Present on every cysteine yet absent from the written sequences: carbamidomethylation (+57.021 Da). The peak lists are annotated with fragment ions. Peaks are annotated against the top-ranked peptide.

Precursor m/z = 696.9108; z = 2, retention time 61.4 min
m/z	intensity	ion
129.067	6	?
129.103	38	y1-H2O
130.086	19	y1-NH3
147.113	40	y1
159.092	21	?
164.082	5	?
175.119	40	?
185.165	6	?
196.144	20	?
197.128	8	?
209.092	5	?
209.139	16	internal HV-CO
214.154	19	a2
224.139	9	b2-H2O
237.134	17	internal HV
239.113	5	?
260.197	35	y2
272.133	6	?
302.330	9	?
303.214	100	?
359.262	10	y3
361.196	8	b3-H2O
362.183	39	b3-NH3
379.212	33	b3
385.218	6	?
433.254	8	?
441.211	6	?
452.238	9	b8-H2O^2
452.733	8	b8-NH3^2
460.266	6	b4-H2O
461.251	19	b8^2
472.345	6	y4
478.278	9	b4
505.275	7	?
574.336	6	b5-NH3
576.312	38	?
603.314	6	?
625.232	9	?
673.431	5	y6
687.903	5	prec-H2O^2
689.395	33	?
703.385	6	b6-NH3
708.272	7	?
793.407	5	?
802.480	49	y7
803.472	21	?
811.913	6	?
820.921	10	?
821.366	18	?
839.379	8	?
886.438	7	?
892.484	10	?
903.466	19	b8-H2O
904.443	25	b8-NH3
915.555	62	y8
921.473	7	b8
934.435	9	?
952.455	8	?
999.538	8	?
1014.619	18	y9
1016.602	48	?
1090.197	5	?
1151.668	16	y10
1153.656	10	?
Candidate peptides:
1. QIHVLENSLVLK [0.99]
Molecular formula: C63H109N17O18
Theoretical neutral mass: 1391.8136 Da
Precursor mass error: -4.7 ppm
Share of listed intensity explained: 52%
Cleavages seen: 9 of 11
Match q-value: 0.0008
Cleavage: one end was not made by the enzyme
Order not fixed by the main ion series: Q1-I2, N7-S8

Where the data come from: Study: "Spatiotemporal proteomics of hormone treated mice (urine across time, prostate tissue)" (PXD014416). The sample was prepared from Mus musculus. Urine: 3 kDa filter, urea in-solution trypsin digestion, C18 desalting. Prostate: SDS/deoxycholate homogenization, 30 kDa filter-aided trypsin digestion, SCX and C18 cleanup. NanoLC C18, Q Exactive HF, top-15 DDA HCD, label-free. Experimental condition: material: urine; treatment: untreated (before hormone pellet); time: 0 weeks. Proteins were proteolysed with trypsin. Fragmentation | HCD.